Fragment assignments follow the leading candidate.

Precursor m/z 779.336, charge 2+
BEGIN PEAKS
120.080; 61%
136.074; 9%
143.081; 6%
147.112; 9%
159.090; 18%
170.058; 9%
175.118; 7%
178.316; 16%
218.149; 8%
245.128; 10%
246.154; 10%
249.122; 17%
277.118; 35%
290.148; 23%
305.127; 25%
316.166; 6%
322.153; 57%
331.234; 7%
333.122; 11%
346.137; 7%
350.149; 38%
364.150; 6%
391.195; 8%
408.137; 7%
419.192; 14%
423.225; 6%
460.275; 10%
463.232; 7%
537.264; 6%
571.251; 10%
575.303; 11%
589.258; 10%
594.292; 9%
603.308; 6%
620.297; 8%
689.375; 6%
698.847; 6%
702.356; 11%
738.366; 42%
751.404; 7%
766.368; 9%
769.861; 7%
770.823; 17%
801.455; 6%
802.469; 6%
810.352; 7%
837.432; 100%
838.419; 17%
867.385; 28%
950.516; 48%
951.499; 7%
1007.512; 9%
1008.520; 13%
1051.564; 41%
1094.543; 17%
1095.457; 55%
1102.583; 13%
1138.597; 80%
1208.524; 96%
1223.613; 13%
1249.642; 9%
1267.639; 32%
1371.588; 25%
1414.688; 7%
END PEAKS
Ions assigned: 147.112 is y1 +K, 423.225 is y3 +FE, 537.264 is y4 +N, 594.292 is y5 +G, 810.352 is y7 +SE, 867.385 is y8 +G, 1095.457 is y9 +C(nem), 1208.524 is y10 +L, 1371.588 is y11 +Y, 350.149 is b2 +WY, 463.232 is b3 +L, 322.153 is a2, 770.823 is precursor-NH3++, 120.080 is F immonium, 136.074 is Y immonium, 159.090 is W immonium
Interpretation: WYLC(nem)GSEGNFEK
Assignment confidence: 99%
Mods: N-ethylmaleimide on C4
Formula: C71H96N16O22S
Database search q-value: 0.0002
Neutral mass: 1556.657 Da
Order taken from the database: S6-E7, F10-E11
Likely co-fragmented peptide: AAFESTIVYDEIAK (2+), giving 143.081 is b2, 218.149 is y2, 290.148 is b3, 331.234 is y3, 419.192 is b4, 460.275 is y4, 575.303 is y5, 738.366 is y6, 837.432 is y7, 950.516 is y8, 1051.564 is y9, 1138.597 is y10, 1267.639 is y11

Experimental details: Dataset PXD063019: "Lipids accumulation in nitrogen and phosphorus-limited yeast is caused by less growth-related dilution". Species listed for the study: Yarrowia lipolytica and Rhodotorula toruloides. Protease for the digest: trypsin. Ions fragmented via HCD.